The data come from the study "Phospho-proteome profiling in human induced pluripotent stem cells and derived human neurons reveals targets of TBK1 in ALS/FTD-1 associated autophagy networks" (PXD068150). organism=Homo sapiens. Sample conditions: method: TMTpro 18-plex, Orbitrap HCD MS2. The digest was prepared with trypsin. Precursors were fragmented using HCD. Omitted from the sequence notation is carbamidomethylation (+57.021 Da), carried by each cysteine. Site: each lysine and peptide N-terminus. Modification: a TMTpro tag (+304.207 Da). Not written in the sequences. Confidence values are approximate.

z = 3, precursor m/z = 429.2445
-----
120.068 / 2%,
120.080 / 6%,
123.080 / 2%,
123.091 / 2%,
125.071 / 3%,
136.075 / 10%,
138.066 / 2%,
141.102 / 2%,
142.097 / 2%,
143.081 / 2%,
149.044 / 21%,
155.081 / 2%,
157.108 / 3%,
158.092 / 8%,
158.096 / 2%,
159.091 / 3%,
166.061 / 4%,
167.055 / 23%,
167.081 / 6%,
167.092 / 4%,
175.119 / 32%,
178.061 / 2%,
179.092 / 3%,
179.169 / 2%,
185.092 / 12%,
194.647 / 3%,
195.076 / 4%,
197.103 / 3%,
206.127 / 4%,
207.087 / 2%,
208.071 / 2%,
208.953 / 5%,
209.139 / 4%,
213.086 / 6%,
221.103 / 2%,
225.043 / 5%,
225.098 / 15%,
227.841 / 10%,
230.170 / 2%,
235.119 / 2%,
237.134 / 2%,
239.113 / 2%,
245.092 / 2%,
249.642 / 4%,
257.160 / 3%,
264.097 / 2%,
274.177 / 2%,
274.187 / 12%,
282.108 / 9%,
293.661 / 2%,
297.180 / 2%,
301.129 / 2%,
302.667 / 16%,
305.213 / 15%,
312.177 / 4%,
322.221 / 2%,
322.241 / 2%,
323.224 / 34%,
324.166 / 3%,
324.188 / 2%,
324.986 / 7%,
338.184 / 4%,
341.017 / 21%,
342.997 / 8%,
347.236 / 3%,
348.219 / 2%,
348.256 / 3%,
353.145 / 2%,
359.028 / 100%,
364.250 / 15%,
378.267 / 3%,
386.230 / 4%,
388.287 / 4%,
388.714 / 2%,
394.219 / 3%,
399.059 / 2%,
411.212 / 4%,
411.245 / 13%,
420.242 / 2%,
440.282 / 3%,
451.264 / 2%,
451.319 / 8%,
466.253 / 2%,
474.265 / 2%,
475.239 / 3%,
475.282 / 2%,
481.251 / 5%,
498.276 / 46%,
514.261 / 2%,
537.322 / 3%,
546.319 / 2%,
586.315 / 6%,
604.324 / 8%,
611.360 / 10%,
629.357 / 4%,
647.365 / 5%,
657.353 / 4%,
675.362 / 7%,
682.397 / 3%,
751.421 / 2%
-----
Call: DPSAVHTVR 0.45; or DPSAVTHVR 0.40
The order of two neighbouring residues is in doubt.
Neutral mass: 1284.712 Da
Peak labels (best match): 175.119 y1, 305.213 intact tag, 274.187 y2, 611.360 y5, 158.092 y1-NH3, 604.324 b3, 675.362 b4, 586.315 b3-H2O, 647.365 a4, 657.353 b4-H2O, 682.397 y6, 157.108 y1-H2O, 257.160 y2-NH3, 751.421 y7-H2O, 297.180 y5-H2O²⁺, 420.242 b1